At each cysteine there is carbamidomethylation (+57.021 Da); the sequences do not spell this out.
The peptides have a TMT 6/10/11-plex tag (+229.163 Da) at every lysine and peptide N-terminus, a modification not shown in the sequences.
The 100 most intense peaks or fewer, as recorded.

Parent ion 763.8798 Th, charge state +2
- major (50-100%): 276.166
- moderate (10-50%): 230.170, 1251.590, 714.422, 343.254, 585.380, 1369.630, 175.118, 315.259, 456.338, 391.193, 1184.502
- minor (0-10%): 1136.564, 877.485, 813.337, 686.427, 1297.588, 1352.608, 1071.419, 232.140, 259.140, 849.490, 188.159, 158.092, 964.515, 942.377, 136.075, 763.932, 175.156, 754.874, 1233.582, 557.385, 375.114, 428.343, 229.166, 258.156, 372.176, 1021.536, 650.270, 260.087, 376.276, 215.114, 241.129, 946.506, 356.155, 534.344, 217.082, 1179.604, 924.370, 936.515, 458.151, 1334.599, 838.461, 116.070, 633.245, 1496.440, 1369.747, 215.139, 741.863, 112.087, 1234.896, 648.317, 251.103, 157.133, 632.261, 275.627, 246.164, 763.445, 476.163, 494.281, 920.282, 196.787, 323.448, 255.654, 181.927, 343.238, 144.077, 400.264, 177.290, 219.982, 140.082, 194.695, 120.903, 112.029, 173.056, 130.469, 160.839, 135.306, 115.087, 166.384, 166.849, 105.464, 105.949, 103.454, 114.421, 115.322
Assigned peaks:
175.118  y1
276.166  y2
391.193  y3
650.270  y6
813.337  y7
942.377  y8
1071.419  y9
1184.502  y10
343.254  b1
456.338  b2
585.380  b3
714.422  b4
877.485  b5
964.515  b6
1021.536  b7
1136.564  b8
1251.590  b9
158.092  y1-NH3
258.156  y2-H2O
259.140  y2-NH3
632.261  y6-H2O
633.245  y6-NH3
924.370  y8-H2O
946.506  b6-H2O
1233.582  b9-H2O
315.259  a1
428.343  a2
557.385  a3
686.427  a4
849.490  a5
936.515  a6
754.874  parent-H2O^2
173.056  internal-GD
217.082  internal-DT
251.103  internal-YS
260.087  internal-SGD
372.176  internal-LEE
375.114  internal-SGDD
112.087  immonium R-NH3
136.075  immonium Y
230.170  intact tag
Ranked matches:
  LLEEYSGDDTR	confident
Mods: only the fixed ones; Calculated monoisotopic mass: 1525.7463 Da; Precursor mass error: -0.8 ppm; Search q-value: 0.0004; Observed mass: 1525.745 Da

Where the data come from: The sample was prepared from Mus musculus. Digestion of the proteins employed trypsin. Instrument: Orbitrap Fusion Lumos.